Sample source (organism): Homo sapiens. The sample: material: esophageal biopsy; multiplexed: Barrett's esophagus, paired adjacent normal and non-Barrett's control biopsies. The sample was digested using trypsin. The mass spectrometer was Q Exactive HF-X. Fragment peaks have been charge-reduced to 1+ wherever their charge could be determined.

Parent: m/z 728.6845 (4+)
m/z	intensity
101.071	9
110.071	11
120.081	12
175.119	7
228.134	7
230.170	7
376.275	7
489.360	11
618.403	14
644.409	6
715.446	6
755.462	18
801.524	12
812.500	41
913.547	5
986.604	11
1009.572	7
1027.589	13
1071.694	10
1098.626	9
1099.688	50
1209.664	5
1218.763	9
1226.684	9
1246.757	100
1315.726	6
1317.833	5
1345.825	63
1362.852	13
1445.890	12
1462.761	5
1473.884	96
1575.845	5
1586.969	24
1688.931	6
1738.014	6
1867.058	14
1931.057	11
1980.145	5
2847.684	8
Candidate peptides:
1. (+229.16)-K(+229.16)VDQGLFVQLVQANTPASLVGLR, very high
Modified residues: a TMT 6/10/11-plex tag on the N-terminus and a TMT 6/10/11-plex tag on K1 | Calculated monoisotopic mass: 2910.7061 Da | Explained intensity: 79% | Cleavages seen: 15 of 22 | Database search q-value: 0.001 | Source protein: Syntenin-2 (SDCBP2, Q9H190) | Species: Homo sapiens | Order taken from the database: K1-D3, Q4-G5, S18-L22
Ion assignments: 101.071: Imm-Q, 120.081: Imm-F, 175.119: y1, 228.134: internal-VQ, 230.170: intact tag, 644.409: y6, 715.446: y7, 801.524: b3, 812.500: y8, 913.547: y9, 986.604: b5, 1009.572: y10-H2O, 1027.589: y10, 1071.694: a6, 1098.626: y11, 1099.688: b6, 1209.664: y12-NH3, 1218.763: a7, 1226.684: y12, 1246.757: b7, 1317.833: a8, 1345.825: b8, 1445.890: a9, 1473.884: b9, 1586.969: b10